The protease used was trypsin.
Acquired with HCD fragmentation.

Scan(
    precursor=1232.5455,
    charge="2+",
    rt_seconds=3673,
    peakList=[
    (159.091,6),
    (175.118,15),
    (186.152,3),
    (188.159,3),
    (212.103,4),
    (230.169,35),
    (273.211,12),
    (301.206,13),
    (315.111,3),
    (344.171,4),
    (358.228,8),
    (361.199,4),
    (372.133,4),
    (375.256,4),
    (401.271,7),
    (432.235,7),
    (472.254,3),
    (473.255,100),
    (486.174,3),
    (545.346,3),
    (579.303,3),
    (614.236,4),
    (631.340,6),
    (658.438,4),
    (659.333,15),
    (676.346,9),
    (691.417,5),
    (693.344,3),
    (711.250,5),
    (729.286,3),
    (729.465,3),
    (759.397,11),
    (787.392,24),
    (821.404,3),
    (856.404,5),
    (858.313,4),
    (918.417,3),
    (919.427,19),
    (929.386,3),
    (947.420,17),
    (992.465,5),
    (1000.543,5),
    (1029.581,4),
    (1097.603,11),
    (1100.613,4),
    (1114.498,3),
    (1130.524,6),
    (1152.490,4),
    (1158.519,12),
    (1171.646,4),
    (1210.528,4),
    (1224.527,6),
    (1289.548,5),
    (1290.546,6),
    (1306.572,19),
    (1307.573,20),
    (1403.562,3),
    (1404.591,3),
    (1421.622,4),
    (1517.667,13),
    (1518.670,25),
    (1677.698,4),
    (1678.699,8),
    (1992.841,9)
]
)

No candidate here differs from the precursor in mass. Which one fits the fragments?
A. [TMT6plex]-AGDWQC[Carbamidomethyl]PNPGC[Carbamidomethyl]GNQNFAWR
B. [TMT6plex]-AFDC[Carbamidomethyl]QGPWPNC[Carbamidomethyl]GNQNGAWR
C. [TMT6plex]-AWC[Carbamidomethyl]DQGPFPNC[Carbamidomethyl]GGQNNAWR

Answer: A ([TMT6plex]-AGDWQC[Carbamidomethyl]PNPGC[Carbamidomethyl]GNQNFAWR).

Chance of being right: 99%
Peak annotations: 473.255 b3, 230.169 tag ion, 787.392 b5, 1307.573 y11 M+1, 1306.572 y11, 919.427 a6, 947.420 b6, 659.333 b4, 175.118 y1, 301.206 b1, 1517.667 y13, 273.211 a1, 1158.519 b8, 759.397 a5, 358.228 b2, 432.235 y3, 159.091 W immonium, 1130.524 a8, 1290.546 y11-17 M+1, 631.340 a4, 1289.548 y11-17, 992.465 y8, 361.199 y2, 614.236 internal-PGC[Carbamidomethyl]GNQ, 1152.490 y9, 344.171 y2-17, 1677.698 y14, 212.103 internal-PN, 372.133 internal-C[Carbamidomethyl]PN, 918.417 y7-17, 315.111 internal-PGC[Carbamidomethyl], 579.303 y4, 486.174 internal-PGC[Carbamidomethyl]GN, 693.344 y5, 821.404 y6